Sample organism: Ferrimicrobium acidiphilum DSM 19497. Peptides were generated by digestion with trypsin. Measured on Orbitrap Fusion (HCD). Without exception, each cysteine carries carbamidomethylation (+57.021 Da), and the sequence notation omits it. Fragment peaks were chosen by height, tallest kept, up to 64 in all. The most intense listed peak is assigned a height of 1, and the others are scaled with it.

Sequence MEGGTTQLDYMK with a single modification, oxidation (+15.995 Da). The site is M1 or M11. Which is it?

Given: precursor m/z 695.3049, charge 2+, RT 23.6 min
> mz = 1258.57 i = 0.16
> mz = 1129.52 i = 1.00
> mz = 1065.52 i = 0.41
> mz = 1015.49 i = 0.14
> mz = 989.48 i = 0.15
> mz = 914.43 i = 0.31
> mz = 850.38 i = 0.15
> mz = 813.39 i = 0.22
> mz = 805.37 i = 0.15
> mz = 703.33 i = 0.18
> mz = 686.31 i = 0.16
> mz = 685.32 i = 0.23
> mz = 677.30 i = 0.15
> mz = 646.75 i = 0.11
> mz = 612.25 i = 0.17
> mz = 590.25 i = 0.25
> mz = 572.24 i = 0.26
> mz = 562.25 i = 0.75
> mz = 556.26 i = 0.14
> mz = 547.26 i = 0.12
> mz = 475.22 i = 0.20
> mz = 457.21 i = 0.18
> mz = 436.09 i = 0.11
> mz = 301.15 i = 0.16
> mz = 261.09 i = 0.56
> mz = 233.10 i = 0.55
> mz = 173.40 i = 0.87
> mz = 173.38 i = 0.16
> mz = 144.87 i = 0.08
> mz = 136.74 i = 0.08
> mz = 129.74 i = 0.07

Modification at M11 explains b2+ at 261.09, y7+ at 914.43 and y10+ at 1129.52; modification at M1 does not. Result: site M11, MEGGTTQLDYM[+15.9949]K.

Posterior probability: 99%
Interpreted peaks:
233.10  a2+
261.09  b2+
457.21  y3+
556.26  y10-H2O++
572.24  y4+
685.32  y5+
686.31  prec-H2O++
813.39  y6+
914.43  y7+
1015.49  y8+
1065.52  y10-CH4SO+
1129.52  y10+
1258.57  y11+